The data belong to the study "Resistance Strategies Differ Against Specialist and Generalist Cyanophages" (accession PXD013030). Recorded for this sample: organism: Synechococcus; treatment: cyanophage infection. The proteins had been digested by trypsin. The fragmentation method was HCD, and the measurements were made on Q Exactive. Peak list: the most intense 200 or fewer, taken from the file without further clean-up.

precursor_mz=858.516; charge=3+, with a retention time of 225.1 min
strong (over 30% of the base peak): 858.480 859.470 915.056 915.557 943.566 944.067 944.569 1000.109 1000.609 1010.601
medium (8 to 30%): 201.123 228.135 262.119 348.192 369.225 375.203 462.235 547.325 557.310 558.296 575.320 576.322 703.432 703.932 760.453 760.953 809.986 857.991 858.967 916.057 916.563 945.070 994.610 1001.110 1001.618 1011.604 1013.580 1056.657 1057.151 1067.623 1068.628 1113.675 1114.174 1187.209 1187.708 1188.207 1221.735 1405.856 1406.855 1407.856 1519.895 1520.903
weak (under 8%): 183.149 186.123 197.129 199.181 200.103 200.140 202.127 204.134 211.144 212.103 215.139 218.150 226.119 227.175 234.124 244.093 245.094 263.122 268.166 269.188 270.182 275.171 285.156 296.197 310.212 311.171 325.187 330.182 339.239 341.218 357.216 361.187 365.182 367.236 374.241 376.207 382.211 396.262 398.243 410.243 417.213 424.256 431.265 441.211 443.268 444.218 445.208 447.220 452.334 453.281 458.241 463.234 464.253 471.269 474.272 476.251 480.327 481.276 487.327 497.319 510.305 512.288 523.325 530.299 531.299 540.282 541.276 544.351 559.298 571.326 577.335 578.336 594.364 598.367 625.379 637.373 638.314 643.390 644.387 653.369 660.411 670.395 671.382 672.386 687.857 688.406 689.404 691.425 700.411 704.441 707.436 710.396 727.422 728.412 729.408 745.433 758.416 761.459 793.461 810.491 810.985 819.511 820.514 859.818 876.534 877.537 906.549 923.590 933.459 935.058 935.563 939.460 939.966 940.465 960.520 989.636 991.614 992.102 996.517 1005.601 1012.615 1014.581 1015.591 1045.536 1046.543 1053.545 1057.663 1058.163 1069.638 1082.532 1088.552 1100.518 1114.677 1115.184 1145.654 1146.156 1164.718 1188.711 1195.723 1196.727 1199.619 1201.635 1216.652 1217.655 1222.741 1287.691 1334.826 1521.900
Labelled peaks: no assignments
Top candidate: no peptide assigned
Precursor neutral mass: 2572.526 Da